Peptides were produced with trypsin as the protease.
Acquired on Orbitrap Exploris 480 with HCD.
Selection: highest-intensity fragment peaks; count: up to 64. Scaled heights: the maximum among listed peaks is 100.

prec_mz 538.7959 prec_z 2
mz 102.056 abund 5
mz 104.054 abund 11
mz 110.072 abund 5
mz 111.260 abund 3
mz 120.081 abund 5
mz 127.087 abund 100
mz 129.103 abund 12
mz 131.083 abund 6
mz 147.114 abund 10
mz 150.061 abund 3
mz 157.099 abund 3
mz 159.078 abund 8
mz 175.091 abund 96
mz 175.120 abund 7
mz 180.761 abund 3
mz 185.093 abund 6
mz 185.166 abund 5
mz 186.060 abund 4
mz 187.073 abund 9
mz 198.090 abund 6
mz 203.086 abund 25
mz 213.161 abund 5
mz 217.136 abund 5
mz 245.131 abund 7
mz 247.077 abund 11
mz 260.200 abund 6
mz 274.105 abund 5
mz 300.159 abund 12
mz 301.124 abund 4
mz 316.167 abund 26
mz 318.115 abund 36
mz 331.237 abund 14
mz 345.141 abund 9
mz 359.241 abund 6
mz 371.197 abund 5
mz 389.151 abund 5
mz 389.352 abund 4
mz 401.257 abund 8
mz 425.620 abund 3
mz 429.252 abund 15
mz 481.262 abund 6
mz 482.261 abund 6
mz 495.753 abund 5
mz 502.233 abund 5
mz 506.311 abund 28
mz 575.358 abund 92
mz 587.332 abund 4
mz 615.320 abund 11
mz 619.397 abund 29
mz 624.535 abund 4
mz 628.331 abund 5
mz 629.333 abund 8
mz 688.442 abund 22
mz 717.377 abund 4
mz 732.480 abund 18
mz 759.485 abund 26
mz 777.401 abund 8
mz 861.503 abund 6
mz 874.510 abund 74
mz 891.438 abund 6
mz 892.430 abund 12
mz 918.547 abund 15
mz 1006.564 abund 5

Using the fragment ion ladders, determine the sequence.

For the precursor at m/z 538.7959 in charge state 2+, the neutral mass is 1075.577 Da.

y-ion series, C-terminus onward, starting at 19.018 (water plus a proton):
y1 147.114: +128.096 = K
y2 260.200: +113.086 = L/I
y3 331.237: +71.037 = A
y5 575.358: +244.121 = perhaps F + P, or L/I + M (order unknown)
y6 688.442: +113.084 = L/I
y7 759.485: +71.043 = A
y8 874.510: +115.025 = D
Subtracting the last y ion from MH+: 202.07 = perhaps A + M, or C + V, or D + S (order unknown)

b ions read from the N-terminal end; the starting point is a proton (1.007):
b2 203.086: +202.079 = perhaps A + M, or C + V, or D + S, or T + T (order unknown)
b3 318.115: +115.029 = D
b4 389.151: +71.036 = A
b5 502.233: +113.082 = L/I

Reading, N- to C-terminus: [gap 202.079]DAL[gap 244.121]ALK (unresolved stretches are given as masses). Leu and Ile weigh the same, so both are written L.

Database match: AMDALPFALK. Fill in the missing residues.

The gap of 202.079 is AM, calculated 202.078.
The gap of 244.121 is PF, calculated 244.121.
Calculated mass 1075.574 Da; observed 1075.577 Da.

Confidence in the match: almost certain, 99%
Identified fragments: 104.054 M immonium; 120.081 F immonium; 129.103 y1-H2O+; 147.114 y1+; 159.078 int DA-CO; 175.091 a2+; 187.073 int DA; 203.086 b2+; 217.136 int PF-CO; 245.131 int PF; 247.077 int MD; 260.200 y2+; 300.159 int DAL; 316.167 int PFA; 318.115 b3+; 331.237 y3+; 389.151 b4+; 429.252 y8-NH3++; 502.233 b5+; 575.358 y5+; 688.442 y6+; 759.485 y7+; 874.510 y8+